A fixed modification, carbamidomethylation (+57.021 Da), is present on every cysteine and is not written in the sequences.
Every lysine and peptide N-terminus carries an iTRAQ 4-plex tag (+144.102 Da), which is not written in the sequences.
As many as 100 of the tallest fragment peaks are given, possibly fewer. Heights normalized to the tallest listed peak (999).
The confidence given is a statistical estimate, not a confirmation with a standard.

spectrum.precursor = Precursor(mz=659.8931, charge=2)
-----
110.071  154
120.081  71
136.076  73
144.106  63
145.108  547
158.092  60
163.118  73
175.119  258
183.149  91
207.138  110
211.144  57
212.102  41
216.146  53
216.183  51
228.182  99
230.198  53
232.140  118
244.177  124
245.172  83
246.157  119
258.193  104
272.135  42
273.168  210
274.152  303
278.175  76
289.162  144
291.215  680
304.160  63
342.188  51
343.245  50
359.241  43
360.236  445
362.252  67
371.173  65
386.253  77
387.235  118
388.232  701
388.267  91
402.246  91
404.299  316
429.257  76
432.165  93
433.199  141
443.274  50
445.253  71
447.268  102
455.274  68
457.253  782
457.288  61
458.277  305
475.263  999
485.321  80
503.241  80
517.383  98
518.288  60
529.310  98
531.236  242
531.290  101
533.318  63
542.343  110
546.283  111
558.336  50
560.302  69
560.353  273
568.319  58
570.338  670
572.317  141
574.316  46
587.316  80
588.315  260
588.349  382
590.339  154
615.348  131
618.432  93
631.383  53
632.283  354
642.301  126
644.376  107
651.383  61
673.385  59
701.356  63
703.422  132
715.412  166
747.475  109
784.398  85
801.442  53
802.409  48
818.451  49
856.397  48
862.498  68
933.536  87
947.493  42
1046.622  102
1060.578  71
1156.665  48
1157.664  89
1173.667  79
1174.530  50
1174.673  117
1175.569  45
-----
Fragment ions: 291.215 is y1, 404.299 is y2, 517.383 is y3, 618.432 is y4, 747.475 is y5, 862.498 is y6, 933.536 is y7, 1046.622 is y8, 273.168 is b1, 386.253 is b2, 457.288 is b3, 572.317 is b4, 701.356 is b5, 802.409 is b6, 784.398 is b6-H2O, 245.172 is a1, 651.383 is prec-NH3^2, 145.108 is intact tag
Assignment: QLADETLLK
P(correct): 0.99
Intensity explained: 20%; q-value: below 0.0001; From protein: Lamin-B1 (Lmnb1, P14733); Protein positions: 184-192; Taxon: Mus musculus; Measured neutral mass: 1317.772 Da

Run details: Organism of origin: Mus musculus. Conditions of this sample: material: sperm; itraq mix: Cmtm4 knockout and wild type. Peptides were generated by digestion with trypsin. Instrument used: Q Exactive.